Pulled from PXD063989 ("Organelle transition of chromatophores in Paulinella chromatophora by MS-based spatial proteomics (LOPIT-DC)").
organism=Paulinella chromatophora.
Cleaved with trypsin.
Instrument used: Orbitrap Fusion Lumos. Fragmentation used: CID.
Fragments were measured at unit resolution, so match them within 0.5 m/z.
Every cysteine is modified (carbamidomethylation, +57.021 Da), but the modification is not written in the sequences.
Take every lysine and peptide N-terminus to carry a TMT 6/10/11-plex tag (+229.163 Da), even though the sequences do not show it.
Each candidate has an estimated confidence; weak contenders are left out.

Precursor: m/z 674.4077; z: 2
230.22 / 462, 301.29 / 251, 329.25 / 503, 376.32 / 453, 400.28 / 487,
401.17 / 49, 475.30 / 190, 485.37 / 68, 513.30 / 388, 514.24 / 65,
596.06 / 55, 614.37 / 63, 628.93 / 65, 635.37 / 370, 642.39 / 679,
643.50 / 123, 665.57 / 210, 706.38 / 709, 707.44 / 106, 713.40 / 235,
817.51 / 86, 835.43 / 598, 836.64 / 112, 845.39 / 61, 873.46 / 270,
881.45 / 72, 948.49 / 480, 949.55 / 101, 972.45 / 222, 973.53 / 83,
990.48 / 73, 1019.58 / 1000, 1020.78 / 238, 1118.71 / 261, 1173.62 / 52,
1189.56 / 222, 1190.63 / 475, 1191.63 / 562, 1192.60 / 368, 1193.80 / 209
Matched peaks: {"y(7)": 1019.58, "y(4)": 706.38, "b(4)": 642.39, "y(5)": 835.43, "b(1)": 329.25, "b(2)": 400.28, "y(6)": 948.49, "y(1)": 376.32, "b(3)": 513.30, "y(3)": 635.37, "b(6)": 873.46, "a(1)": 301.29, "b(5)": 713.40, "b(7)": 972.45, "precursor-H2O²⁺": 665.57, "y(2)": 475.30, "b(4)+i": 643.50, "y(4)+i": 707.44, "y(6)+i": 949.55, "y(5)-H2O": 817.51, "b(7)+i": 973.53, "a(3)": 485.37, "b(3)+i": 514.24, "a(4)": 614.37, "a(6)": 845.39, "b(2)+i": 401.17}
Leading candidate: VALEACVK
ID confidence: 0.99
Modified residues: only the fixed ones | Molecular formula: C54[13C]8H108N12[15N]2O16S | Monoisotopic mass: 1346.7998 Da | Precursor mass error: +0.8 ppm | Bond coverage: 7 of 7